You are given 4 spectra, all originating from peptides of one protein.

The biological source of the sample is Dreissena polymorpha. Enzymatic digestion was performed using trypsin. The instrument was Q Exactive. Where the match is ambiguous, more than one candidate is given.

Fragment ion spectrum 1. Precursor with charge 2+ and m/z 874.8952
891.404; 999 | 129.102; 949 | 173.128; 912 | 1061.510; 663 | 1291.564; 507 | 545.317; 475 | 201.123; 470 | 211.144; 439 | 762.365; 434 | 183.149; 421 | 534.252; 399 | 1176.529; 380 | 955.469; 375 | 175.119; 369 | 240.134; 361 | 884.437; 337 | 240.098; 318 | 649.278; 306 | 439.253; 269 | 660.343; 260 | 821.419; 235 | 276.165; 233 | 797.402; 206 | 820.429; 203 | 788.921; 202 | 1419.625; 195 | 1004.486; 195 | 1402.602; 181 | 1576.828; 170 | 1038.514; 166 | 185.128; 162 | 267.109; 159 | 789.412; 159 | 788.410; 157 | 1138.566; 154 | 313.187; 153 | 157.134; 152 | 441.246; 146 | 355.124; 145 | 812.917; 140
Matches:
- SLEQDDGIELDEETR [confident]
Fragment annotation:
173.128 a2
175.119 y1
201.123 b2
276.165 y2
534.252 y4
649.278 y5
762.365 y6
891.404 y7
1004.486 y8
1061.510 y9
1176.529 y10
1291.564 y11
1402.602 y12-NH3
1419.625 y12

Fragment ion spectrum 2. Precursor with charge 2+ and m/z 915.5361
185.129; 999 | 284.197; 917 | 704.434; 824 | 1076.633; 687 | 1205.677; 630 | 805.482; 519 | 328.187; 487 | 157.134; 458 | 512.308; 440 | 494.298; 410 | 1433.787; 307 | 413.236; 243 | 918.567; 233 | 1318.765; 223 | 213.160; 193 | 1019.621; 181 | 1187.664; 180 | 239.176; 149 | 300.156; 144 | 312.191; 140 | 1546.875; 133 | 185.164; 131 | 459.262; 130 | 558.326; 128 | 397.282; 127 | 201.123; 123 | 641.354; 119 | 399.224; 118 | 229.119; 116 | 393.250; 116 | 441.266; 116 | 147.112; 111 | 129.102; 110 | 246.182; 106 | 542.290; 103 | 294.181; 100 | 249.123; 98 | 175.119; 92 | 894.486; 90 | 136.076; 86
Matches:
- AIVLDIEGTITPITFVK [confident]
Fragment annotation:
129.102 y1-H2O
147.112 y1
157.134 a2
185.129 b2
185.164 IV-CO internal
201.123 LD-CO internal
213.160 IV internal
229.119 LD internal
246.182 y2
249.123 TF internal
284.197 b3
294.181 ITP-H2O internal
300.156 IEG internal
312.191 ITP internal
328.187 VLD internal
393.250 y3
397.282 b4
459.262 PITF internal
494.298 y4
512.308 b5
558.326 PITFV internal
704.434 y6
805.482 y7
894.486 b9-H2O
918.567 y8
1019.621 y9
1076.633 y10
1187.664 y11-H2O
1205.677 y11
1318.765 y12
1433.787 y13
1546.875 y14

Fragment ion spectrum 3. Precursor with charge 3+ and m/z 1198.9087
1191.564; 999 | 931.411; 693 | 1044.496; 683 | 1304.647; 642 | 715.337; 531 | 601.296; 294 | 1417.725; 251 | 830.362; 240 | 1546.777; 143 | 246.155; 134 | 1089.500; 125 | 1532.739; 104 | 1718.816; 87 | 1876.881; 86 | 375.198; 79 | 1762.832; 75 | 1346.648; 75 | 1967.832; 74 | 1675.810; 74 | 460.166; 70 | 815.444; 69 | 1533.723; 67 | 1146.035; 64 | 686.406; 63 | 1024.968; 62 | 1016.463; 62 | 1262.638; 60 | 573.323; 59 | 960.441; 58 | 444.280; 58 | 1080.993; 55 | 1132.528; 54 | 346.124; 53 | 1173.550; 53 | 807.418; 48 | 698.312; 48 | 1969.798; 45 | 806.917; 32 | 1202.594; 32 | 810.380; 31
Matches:
- TIKTEIEKNC[Carbamidomethyl]EADSVNSEEILFLTDNPEEAR [confident]
Fragment annotation:
246.155 y2
346.124 SEE internal
375.198 y3
444.280 b4
460.166 NSEE internal
573.323 b5
601.296 y5
686.406 b6
698.312 y6-NH3
715.337 y6
810.380 b14++
815.444 b7
830.362 y7
931.411 y8
960.441 b17++
1016.463 b18-NH3++
1024.968 b18++
1044.496 y9
1080.993 b19-NH3++
1089.500 b19++
1146.035 b20++
1173.550 y10-H2O
1191.564 y10
1202.594 b21++
1304.647 y11
1346.648 b11
1532.739 b13
1546.777 y13
1675.810 y14
1718.816 b15
1762.832 y15
1876.881 y16

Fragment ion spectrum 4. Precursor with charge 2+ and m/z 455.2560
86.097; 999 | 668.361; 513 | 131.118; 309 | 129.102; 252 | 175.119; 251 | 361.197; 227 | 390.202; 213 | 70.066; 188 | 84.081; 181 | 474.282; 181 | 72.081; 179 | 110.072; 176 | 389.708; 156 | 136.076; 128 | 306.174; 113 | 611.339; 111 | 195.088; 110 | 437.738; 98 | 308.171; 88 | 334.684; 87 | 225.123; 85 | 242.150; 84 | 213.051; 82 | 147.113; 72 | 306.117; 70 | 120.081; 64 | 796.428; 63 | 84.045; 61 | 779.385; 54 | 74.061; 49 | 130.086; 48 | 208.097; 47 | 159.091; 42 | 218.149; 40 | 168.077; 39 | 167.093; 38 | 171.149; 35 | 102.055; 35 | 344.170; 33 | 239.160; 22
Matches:
- LQGHIWR [confident]
Fragment annotation:
84.045 imm. Q-NH3
86.097 imm. L/I
110.072 imm. H
159.091 imm. W
167.093 GH-CO internal
175.119 y1
195.088 GH internal
225.123 b2-NH3
242.150 b2
306.174 y4++
308.171 GHI internal
334.684 y5++
344.170 y2-NH3
361.197 y2
390.202 y6-NH3++
474.282 y3
611.339 y4
668.361 y5

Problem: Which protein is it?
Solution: Enolase-phosphatase E1 (DPMN_088339, A0A9D4QWB2).

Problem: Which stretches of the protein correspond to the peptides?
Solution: AIVLDIEGTITPITFVK (22-38), LQGHIWR (121-127), TIKTEIEKNCEADSVNSEEILFLTDNPEEAR (203-233), SLEQDDGIELDEETR (248-262).

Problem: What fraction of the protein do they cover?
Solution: The peptides cover 70 of the 338 residues, i.e. 21%.